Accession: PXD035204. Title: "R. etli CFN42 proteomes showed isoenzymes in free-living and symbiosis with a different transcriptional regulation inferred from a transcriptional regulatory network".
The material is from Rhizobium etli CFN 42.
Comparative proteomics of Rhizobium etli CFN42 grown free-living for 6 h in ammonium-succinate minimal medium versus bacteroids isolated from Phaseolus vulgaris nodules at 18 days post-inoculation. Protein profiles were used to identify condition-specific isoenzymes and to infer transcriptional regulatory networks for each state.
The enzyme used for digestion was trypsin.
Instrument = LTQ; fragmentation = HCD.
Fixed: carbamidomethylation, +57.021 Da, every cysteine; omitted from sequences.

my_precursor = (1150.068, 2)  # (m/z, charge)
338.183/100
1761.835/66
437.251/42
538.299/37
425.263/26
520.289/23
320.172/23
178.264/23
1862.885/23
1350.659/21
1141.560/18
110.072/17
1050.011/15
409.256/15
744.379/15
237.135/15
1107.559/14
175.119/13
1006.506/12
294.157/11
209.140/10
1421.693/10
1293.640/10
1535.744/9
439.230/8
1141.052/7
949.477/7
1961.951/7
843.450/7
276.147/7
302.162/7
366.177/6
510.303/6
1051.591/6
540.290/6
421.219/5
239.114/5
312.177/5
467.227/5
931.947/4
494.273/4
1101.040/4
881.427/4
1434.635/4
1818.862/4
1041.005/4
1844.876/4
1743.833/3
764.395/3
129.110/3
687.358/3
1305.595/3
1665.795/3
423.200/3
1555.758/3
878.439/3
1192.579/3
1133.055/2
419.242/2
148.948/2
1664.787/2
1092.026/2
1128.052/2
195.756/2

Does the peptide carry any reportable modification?
Nope.

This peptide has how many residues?
20 residues in total.

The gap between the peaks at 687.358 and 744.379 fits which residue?
Spacing 57.021 -> glycine (G), residue mass 57.021.

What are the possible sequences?
VTHVTPENAGWTYVGFDLHR (prob. 99%)

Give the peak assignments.
- 175.119: y_1
- 312.177: y_2
- 425.263: y_3
- 540.290: y_4
- 687.358: y_5
- 744.379: y_6
- 843.450: y_7
- 1107.559: y_9
- 1350.659: y_11
- 1421.693: y_12
- 1535.744: y_13
- 1664.787: y_14
- 1761.835: y_15
- 881.427: y_15^2+
- 1862.885: y_16
- 931.947: y_16^2+
- 1961.951: y_17
- 1050.011: y_18^2+
- 338.183: b_3
- 437.251: b_4
- 538.299: b_5
- 764.395: b_7
- 878.439: b_8
- 949.477: b_9
- 1006.506: b_10
- 1192.579: b_11
- 1555.758: b_14
- 1743.833: y_15-H2O
- 1844.876: y_16-H2O
- 1041.005: y_18-H2O^2+
- 1092.026: y_19-NH3^2+
- 320.172: b_3-H2O
- 419.242: b_4-H2O
- 520.289: b_5-H2O
- 409.256: a_4
- 510.303: a_5
- 1141.052: p-H2O^2+
- 1141.560: p-NH3^2+
- 209.140: internal HV-CO
- 237.135: internal HV
- 239.114: internal TH
- 366.177: internal DLH
- 439.230: internal THVT
- 467.227: internal YVGF
- 110.072: imm H
- 1665.795: y_14 isotope

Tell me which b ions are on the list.
b3, b4, b5, b7, b8, b9, b10, b11 and b14.

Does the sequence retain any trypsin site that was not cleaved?
No, none.